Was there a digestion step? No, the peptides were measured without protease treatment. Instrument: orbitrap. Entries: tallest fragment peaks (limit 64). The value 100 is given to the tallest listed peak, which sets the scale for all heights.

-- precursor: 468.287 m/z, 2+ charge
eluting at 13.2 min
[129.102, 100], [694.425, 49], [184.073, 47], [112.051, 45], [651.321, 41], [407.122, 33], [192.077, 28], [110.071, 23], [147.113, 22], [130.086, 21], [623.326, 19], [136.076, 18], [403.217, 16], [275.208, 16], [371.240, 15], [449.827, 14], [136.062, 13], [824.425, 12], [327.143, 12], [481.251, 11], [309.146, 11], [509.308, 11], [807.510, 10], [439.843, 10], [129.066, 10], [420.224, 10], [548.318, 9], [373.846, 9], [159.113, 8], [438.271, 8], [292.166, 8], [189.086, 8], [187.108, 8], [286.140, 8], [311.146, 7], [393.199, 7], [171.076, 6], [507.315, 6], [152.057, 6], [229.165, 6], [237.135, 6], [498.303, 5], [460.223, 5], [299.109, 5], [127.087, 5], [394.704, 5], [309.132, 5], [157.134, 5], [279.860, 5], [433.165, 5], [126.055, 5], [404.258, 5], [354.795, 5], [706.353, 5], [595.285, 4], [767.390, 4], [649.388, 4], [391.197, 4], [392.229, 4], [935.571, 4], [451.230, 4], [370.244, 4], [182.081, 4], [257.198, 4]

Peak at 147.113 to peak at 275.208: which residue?
Here the gap is 128.095, a match for lysine (K) with its residue mass of 128.095.

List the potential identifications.
GAIGKAYKK - 99%

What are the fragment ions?
147.113 (y1) | 275.208 (y2) | 438.271 (y3) | 509.308 (y4) | 694.425 (y6) | 807.510 (y7) | 404.258 (y7^2) | 129.066 (b2) | 498.303 (b6) | 129.102 (y1-H2O) | 130.086 (y1-NH3) | 257.198 (y2-H2O) | 935.571 (precursor) | 370.244 (internal AIGK) | 420.224 (internal GKAY) | 136.076 (imm(Y))